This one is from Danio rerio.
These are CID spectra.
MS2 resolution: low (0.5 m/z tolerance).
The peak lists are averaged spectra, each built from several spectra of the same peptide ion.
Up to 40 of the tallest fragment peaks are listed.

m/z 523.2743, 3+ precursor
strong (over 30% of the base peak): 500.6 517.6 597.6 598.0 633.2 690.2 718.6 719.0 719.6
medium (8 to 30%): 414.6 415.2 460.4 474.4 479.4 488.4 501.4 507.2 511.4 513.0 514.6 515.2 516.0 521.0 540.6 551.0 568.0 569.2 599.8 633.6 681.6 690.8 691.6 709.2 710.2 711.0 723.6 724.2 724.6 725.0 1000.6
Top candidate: MGNAGHPSSLKPIMK
Confidence in the match: 99%
Alternatives: -
Formula: C67H114N20O19S2; Calculated monoisotopic mass: 1566.8011 Da; Intensity explained: 39%; Cleavages seen: 7 of 14; Order taken from the database: P7-K11, P12-K15
Peaks accounted for: y4 (488.4) | y9²⁺ (500.6) | p-H2O³⁺ (517.6) | y10²⁺ (569.2) | y11²⁺ (597.6) | y12²⁺ (633.2) | y13²⁺ (690.2) | y14²⁺ (718.6) | y9 (1000.6)